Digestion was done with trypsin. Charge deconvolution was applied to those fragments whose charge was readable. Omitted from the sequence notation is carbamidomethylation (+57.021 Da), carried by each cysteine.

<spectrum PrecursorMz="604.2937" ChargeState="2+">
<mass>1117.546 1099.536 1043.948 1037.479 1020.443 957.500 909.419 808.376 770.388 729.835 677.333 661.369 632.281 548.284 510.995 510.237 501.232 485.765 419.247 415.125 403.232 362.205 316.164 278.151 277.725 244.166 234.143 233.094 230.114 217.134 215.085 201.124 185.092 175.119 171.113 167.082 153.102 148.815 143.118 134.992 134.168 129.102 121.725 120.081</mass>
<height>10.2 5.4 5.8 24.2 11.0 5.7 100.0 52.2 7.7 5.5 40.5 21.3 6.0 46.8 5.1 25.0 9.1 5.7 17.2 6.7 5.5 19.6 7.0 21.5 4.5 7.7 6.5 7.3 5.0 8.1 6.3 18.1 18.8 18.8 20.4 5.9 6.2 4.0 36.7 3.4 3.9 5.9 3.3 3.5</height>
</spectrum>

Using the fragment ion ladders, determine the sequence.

The precursor ion at m/z 604.2937 carries charge 2+, so its neutral mass is 1206.573 Da.

y ladder, starting at 19.018 for water plus a proton, read from the C-terminus:
y1 175.119: +156.101 = R
y3 419.247: +244.128 = maybe F + P, or L/I + M; order not shown
y4 548.284: +129.037 = E
y5 677.333: +129.049 = E
y6 808.376: +131.043 = M
y7 909.419: +101.043 = T
y8 1037.479: +128.060 = Q
Whole peptide (MH+) minus the last y ion: 170.10 = maybe A + V, or G + L/I; order not shown

So far the sequence reads [170.10 Da]QTMEE[244.128 Da]R, with masses in place of the unread parts.

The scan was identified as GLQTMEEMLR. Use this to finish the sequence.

170.10 Da is GL, whose residues add up to 170.106.
244.128 Da is ML, whose residues add up to 244.125.
Calculated mass 1206.574 Da; observed 1206.573 Da.

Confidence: 0.99
Peak identities: 175.12 is y1, 419.25 is y3, 548.28 is y4, 677.33 is y5, 808.38 is y6, 909.42 is y7, 1037.48 is y8, 171.11 is b2, 1020.44 is y8-17, 510.24 is y8-18(2+), 153.10 is b2-18, 143.12 is a2, 215.09 is int. TM-18, 230.11 is int. QT, 233.09 is int. TM